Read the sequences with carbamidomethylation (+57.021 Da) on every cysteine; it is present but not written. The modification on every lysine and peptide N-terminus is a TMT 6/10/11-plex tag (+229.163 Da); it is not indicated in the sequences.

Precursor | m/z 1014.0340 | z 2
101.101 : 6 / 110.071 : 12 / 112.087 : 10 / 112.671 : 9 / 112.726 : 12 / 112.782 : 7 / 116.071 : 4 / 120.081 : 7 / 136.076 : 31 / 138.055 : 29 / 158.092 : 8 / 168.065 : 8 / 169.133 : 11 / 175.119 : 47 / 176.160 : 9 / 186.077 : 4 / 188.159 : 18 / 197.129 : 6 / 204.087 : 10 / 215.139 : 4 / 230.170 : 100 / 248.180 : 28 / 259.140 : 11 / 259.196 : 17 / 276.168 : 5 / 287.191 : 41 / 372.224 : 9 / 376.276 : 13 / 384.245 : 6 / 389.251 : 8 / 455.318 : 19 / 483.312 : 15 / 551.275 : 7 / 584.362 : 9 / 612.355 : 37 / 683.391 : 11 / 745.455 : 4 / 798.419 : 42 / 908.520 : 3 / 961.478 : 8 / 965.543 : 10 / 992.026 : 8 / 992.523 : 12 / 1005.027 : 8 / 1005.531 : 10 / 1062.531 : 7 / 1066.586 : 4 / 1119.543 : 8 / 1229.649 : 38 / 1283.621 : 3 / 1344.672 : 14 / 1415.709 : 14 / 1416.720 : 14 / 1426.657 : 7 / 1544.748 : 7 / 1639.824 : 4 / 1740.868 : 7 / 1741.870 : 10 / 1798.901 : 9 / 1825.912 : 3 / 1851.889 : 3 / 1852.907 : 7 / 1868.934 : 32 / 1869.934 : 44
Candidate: GPVEADYTGYGSLVLTR
Match probability: 0.99
Elemental formula: C88[13C]4H144N21[15N]O29
Calculated mass: 2026.0574 Da
Mass error: -2.0 ppm
Explained intensity: 67%
Bonds covered: 14 of 16
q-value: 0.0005
Termini: one end was not made by the enzyme
Residues whose order the peaks leave open: G11-S12, L13-V14
Marked peaks: tag ion = 230.170, y1 = 175.119, b6 = 798.419, b1 = 287.191, y11 = 1229.649, b4 = 612.355, Y immonium = 136.076, a3 = 455.318, a1 = 259.196, b3 = 483.312, y12 = 1344.672, y13 iso1 = 1416.720, y13 = 1415.709, b5 = 683.391, y2-NH3 = 259.140, int. PV-CO = 169.133, precursor-NH3++ = 1005.531, y9 = 965.543, R-NH3 immonium = 112.087, y16 iso1 = 1741.870, a4 = 584.362, y3-NH3 = 372.224, y3 = 389.251, y1-NH3 = 158.092, b7 = 961.478, precursor-H2O++ = 1005.027, b9 = 1119.543, y16 = 1740.868, y14 = 1544.748, b8 = 1062.531, b12 = 1426.657, b2 = 384.245, int. PV = 197.129, y2 = 276.168, int. LT = 215.139, y10 = 1066.586, y7 = 745.455, y8 = 908.520

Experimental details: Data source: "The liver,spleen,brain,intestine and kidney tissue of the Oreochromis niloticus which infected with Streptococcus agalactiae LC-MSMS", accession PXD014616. The sample analysed here came from Oreochromis niloticus niloticus. Protease for the digest: trypsin. Instrument: Q Exactive, HCD.